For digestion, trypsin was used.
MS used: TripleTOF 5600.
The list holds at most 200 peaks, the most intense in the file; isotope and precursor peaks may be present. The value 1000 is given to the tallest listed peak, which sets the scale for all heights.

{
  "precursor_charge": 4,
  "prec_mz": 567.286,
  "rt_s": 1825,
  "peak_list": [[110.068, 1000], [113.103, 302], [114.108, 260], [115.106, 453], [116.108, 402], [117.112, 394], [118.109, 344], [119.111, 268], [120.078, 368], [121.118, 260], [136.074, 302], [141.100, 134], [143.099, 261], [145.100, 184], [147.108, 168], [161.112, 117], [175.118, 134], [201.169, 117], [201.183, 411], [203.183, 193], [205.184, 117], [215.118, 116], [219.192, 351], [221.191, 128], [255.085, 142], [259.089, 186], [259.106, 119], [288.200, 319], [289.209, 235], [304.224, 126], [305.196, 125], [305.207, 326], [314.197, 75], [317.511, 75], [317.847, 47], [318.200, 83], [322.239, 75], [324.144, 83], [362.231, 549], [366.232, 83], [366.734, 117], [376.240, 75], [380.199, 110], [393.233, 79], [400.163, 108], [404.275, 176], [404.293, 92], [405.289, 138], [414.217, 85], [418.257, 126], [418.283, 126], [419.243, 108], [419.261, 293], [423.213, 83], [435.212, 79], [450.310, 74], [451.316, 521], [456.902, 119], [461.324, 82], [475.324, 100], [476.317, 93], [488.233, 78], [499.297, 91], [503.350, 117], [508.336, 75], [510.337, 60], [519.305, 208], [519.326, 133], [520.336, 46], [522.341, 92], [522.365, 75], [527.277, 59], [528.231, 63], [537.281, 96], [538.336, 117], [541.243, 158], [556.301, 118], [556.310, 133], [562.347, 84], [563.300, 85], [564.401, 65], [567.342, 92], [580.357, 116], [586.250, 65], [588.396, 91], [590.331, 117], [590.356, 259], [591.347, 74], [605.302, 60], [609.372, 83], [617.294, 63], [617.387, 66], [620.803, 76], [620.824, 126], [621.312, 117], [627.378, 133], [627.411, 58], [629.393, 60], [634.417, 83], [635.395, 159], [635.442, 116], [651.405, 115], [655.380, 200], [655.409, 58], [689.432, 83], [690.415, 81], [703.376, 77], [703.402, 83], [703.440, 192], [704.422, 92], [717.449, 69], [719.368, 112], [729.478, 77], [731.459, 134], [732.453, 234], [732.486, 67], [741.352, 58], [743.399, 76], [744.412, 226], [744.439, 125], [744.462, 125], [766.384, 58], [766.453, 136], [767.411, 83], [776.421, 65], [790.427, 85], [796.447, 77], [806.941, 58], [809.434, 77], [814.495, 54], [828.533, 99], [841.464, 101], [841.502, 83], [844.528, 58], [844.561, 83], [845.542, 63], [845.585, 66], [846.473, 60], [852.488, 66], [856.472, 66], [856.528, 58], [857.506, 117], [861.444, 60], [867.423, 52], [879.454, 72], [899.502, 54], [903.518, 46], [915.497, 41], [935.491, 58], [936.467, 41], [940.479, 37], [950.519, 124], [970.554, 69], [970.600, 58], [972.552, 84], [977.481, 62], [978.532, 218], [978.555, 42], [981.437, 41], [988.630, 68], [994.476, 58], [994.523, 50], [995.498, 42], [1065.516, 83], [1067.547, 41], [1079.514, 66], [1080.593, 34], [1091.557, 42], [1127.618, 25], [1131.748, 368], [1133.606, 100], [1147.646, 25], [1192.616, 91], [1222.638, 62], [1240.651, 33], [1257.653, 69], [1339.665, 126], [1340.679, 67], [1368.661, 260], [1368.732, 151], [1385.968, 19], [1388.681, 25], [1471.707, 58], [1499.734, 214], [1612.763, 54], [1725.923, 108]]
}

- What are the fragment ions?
  541.243 is y6+ | 767.411 is y8+ +LL | 362.231 is b1+ +(+304.21)-G | 499.297 is b2+ +H | 556.310 is b3+ +G | 655.380 is b4+ +V | 841.464 is b5+ +W | 978.532 is b6+ +H | 563.300 is b7++ +F | 620.824 is b8++ +D | 414.217 is b8+++ | 1368.661 is b9+ +Q | 456.902 is b9+++ | 1499.734 is b10+ +M | 1725.923 is b12+ +LL | 1222.638 is b8-H2O+ | 741.352 is b10-H2O++ | 113.103 is reporter ion | 114.108 is reporter ion | 115.106 is reporter ion | 116.108 is reporter ion | 117.112 is reporter ion | 118.109 is reporter ion | 119.111 is reporter ion | 121.118 is reporter ion

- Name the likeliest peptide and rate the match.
  (+304.21)-GHGVWHFDQMLLHEGGAA
Estimated probability: 99%
Next best: nothing close
Probable co-eluting peptide: (+304.21)-NPLDLLPPSK(+304.21), charge 3, m/z 568.02; its peaks: 629.393 is b3+ | 845.542 is y5+ | 857.506 is b5+ | 970.600 is b6+